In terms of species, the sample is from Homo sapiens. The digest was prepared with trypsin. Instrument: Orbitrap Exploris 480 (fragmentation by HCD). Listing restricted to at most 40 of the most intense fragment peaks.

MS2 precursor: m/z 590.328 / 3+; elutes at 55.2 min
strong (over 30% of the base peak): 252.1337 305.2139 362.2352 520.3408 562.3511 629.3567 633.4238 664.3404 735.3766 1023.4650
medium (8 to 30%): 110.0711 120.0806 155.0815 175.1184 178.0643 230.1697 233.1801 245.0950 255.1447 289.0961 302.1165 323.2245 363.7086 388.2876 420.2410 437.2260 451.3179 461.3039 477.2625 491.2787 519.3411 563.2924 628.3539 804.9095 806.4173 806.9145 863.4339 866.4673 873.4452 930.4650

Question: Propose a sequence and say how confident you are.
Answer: SK(tmtpro)LIC(cam)QATGFSPR [very strong]

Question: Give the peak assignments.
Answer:
mz,ion
120.0806,F immonium
175.1184,y1
255.1447,y2-NH3
305.2139,tag ion
520.3408,b2
563.2924,y5
633.4238,b3
664.3404,y6
735.3766,y7
863.4339,y8
1023.4650,y9